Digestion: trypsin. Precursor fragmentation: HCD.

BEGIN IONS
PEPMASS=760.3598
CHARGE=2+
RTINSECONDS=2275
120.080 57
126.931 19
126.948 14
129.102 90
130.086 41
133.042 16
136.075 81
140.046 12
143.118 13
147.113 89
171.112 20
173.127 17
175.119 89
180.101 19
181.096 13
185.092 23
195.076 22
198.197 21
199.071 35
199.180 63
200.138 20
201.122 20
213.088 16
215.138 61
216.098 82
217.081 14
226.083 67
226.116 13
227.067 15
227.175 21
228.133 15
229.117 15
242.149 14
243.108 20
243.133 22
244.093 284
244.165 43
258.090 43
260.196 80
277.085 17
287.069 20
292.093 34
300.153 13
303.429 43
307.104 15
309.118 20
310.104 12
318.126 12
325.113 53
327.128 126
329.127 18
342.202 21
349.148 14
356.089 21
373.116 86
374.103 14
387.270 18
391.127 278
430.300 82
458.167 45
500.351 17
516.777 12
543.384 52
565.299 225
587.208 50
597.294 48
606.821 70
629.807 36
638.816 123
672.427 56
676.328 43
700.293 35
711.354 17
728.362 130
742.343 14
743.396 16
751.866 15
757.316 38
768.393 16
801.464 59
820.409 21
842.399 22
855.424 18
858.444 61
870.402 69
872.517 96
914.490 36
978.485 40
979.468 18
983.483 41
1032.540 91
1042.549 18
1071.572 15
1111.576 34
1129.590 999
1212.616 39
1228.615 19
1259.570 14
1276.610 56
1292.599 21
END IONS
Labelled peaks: y1-H2O 129.10; y1-NH3 130.09; immonium C(cam) 133.04; int LG-CO 143.12; y1 147.11; int LG 171.11; int LL-CO 199.18; int EL-CO 215.14; a2 216.10; b2-H2O 226.08; b2-NH3 227.07; int LL 227.18; int EL 243.13; b2 244.09; int PC[Carbamidomethyl] 258.09; y2 260.20; int EM[Oxidation] 277.09; int ELG 300.15; b3-CH4SO 327.13; int PC[Carbamidomethyl]A 329.13; b3-H2O 373.12; b3-NH3 374.10; b3 391.13; y4 430.30; int PC[Carbamidomethyl]AE 458.17; y9(2+) 516.78; y5 543.38; y10(2+) 565.30; int PC[Carbamidomethyl]AEE 587.21; y11-CH4SO(2+) 606.82; y11-H2O(2+) 629.81; y11(2+) 638.82; y6 672.43; int PC[Carbamidomethyl]AEEL 700.29; prec-CH4SO(2+) 728.36; y7 801.46; y8 872.52; y9 1032.54; y10-H2O 1111.58; y10 1129.59; y11 1276.61
Match: NEM[Oxidation]PC[Carbamidomethyl]AEELGLLK - very strong, 99%
Chemical formula: C63H106N16O23S2
Calculated monoisotopic mass: 1518.7058 Da
Cleavages seen: 10 of 12
Residues whose order the peaks leave open: N1-E2, G10-L11